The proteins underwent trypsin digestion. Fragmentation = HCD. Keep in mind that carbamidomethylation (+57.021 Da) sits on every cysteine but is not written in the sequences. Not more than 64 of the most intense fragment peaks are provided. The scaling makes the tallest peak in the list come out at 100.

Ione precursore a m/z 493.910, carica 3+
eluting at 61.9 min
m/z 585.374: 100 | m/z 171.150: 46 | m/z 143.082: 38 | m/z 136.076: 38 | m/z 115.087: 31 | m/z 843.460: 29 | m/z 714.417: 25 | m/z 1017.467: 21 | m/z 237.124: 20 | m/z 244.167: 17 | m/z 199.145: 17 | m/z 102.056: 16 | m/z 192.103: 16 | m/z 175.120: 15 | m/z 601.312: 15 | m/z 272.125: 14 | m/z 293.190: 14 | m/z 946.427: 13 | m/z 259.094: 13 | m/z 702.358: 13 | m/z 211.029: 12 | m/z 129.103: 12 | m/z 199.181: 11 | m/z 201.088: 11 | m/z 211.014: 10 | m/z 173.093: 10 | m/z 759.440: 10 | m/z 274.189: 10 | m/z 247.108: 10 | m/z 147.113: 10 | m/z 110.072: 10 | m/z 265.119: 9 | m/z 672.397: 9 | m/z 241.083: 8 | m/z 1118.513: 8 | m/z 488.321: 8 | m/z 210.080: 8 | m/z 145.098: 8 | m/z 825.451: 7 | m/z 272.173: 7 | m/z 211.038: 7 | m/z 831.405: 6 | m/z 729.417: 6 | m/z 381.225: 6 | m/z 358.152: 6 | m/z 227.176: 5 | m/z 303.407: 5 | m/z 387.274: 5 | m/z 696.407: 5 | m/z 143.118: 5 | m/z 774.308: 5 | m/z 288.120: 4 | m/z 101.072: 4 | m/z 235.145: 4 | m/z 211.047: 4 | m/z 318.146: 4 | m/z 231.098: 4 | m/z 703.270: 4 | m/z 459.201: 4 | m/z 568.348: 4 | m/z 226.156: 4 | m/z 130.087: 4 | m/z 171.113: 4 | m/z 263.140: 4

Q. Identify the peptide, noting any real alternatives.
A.
1. VVYTADETGYHPK | high, 99%

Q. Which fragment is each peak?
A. {"y1": 147.11, "y2": 244.17, "y3": 381.23, "y5": 601.31, "y6": 702.36, "y7": 831.41, "y8": 946.43, "y9": 1017.47, "y10": 1118.51, "b2": 199.15, "y1-H2O": 129.10, "y1-NH3": 130.09, "y2-H2O": 226.16, "a2": 171.15, "internal TAD": 288.12, "internal GYH": 358.15, "internal TGYH": 459.20, "imm. E": 102.06, "imm. H": 110.07, "imm. Y": 136.08}

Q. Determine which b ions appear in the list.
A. b2.

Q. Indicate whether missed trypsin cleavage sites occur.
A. No missed cleavages.

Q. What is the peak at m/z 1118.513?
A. At m/z 1118.513 the ion is y10, which denotes the last 10 residues (TADETGYHPK), charge 1+.

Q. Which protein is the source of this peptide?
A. Larval cuticle protein 9 (Lcp9, P82384), residues 76 to 88.